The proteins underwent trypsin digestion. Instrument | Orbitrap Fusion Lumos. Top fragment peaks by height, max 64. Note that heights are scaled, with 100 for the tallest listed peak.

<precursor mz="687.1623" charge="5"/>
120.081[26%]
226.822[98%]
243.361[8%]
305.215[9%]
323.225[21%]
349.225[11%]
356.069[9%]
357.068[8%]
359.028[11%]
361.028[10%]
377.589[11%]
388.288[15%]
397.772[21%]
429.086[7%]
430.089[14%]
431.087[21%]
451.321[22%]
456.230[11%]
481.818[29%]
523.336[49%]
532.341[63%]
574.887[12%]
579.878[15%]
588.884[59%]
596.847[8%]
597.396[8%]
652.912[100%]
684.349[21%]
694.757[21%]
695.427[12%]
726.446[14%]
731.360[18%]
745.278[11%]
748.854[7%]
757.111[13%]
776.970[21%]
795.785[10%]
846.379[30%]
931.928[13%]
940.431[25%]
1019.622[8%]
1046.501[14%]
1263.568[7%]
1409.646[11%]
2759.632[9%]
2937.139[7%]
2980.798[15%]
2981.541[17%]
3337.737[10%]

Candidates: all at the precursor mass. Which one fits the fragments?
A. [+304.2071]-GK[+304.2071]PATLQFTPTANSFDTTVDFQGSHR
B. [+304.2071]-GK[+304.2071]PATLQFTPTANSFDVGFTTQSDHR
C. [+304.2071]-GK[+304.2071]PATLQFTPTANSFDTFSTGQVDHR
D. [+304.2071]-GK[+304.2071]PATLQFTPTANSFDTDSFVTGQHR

Answer: A, [+304.2071]-GK[+304.2071]PATLQFTPTANSFDTTVDFQGSHR. Counting the matched b and y ions gives 13 for A, 10 for B, 11 for C and 11 for D.

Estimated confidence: 99%
Peak assignments:
m/z 120.081: imm(F)
m/z 305.215: whole tag
m/z 397.772: b2++
m/z 456.230: y4+
m/z 481.818: b4++
m/z 523.336: b5-H2O++
m/z 532.341: b5++
m/z 579.878: b6-H2O++
m/z 588.884: b6++
m/z 652.912: b7++
m/z 726.446: b8++
m/z 731.360: y6+
m/z 776.970: b9++
m/z 846.379: y7+
m/z 940.431: y17++
m/z 1046.501: y9+
m/z 1409.646: y12+